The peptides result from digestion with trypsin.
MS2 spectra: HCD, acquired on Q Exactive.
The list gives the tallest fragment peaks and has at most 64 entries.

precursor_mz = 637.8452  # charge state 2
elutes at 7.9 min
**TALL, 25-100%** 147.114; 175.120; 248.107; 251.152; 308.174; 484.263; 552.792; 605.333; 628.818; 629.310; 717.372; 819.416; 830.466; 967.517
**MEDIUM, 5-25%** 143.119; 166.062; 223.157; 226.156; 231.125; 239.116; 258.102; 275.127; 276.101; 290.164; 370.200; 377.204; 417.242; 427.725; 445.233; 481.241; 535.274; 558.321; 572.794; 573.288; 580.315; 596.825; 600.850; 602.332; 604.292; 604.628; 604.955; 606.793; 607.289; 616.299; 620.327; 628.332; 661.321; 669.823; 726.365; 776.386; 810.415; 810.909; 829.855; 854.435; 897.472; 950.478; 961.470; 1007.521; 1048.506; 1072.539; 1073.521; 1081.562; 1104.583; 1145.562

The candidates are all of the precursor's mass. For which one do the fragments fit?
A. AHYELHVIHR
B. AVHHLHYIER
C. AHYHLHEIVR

B fits best.

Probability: 99%
Marked peaks:
a2: 143.119
y1: 175.120
internal HL-CO: 223.157
internal HL: 251.152
internal HH: 275.127
b3-H2O: 290.164
b3: 308.174
y3: 417.242
b4: 445.233
y7++: 484.263
y8++: 552.792
b5: 558.321
y4: 580.315
y9++: 602.332
y5: 717.372
y6: 830.466
y7-NH3: 950.478
y7: 967.517
y8: 1104.583